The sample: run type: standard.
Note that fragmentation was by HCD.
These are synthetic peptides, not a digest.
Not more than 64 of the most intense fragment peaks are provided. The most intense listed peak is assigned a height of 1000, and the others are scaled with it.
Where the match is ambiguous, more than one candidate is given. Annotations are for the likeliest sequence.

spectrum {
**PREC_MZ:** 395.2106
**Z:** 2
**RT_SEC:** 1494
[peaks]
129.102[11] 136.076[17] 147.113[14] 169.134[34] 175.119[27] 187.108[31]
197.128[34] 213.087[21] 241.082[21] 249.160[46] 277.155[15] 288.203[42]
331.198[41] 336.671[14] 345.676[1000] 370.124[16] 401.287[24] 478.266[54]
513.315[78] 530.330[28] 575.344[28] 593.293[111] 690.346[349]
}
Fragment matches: 345.676 y6^2, 690.346 y6, 593.293 y5, 478.266 y4, 331.198 y3, 169.134 a2, 197.128 b2, 213.087 internal-PD, 336.671 y6-H2O^2, 147.113 y1, 129.102 y1-H2O
Best hit: VPDFPSK
How sure: very strong
Other candidates: none
Modified residues: none
Residues whose order the peaks leave open: P5-S6